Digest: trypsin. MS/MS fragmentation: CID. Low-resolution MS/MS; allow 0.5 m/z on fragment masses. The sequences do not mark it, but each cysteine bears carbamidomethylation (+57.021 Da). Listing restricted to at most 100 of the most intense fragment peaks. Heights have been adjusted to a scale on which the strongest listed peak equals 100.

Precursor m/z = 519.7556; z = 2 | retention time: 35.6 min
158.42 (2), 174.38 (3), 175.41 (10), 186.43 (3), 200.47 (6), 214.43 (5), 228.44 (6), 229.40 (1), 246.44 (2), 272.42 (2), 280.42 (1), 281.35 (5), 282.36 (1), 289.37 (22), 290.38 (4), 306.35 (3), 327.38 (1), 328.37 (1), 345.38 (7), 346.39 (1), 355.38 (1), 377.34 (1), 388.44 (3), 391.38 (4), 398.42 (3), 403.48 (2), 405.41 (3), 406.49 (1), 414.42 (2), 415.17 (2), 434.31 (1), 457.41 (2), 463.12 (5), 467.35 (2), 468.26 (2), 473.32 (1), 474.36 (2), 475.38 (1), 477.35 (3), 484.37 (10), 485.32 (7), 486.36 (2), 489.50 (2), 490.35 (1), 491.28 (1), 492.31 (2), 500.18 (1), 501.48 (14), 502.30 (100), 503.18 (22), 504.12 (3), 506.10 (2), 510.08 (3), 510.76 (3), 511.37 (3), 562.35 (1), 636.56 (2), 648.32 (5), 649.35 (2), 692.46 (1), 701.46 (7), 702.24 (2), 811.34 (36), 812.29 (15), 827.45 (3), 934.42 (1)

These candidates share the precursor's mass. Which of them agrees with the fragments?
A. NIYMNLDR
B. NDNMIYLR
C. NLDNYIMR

A, namely NIYMNLDR.

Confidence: 98%
Fragment ions: 175.41 = y1 | 200.47 = a2 | 228.44 = b2 | 272.42 = y2-H2O | 391.38 = b3 | 463.12 = y7++ | 811.34 = y6 | 812.29 = y6 13C